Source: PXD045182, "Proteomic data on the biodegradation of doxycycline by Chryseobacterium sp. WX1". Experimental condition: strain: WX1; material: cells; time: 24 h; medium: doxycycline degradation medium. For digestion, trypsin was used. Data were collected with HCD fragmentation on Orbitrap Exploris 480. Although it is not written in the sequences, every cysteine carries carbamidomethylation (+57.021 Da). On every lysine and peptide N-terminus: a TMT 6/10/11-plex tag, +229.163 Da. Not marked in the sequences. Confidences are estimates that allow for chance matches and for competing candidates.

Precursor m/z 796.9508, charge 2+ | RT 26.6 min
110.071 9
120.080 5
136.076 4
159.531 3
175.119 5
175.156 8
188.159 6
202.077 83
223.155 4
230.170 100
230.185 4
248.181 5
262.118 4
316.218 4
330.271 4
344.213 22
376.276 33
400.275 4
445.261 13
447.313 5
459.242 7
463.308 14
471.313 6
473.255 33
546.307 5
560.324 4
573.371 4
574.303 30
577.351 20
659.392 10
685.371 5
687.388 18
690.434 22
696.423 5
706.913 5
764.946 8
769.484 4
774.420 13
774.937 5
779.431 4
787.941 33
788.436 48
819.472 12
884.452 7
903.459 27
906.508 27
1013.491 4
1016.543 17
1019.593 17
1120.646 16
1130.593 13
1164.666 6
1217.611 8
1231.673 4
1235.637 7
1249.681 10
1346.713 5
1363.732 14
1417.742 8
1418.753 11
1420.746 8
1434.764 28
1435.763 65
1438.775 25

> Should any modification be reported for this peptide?
Modifications to report: none.

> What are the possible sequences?
NETLSELNSK - 99%

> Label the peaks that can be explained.
intact tag at 230.170, parent-NH3^2 at 788.436, parent-H2O^2 at 787.941, y1 at 376.276, b2 at 473.255, b3 at 574.303, b6 at 903.459, y6 at 906.508, y4 at 690.434, b1 at 344.213, y3 at 577.351, b4 at 687.388, b7 at 1016.543, y7 at 1019.593, y8 at 1120.646, y2 at 463.308, b8 at 1130.593, b5 at 774.420, a2 at 445.261, y5 at 819.472, y9 at 1249.681, a4 at 659.392, b9 at 1217.611, a3 at 546.307, a1 at 316.218, y9-H2O at 1231.673, y3-NH3 at 560.324

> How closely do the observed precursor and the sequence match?
Referenced to the computed m/z of 796.9484, the error is +3.0 ppm.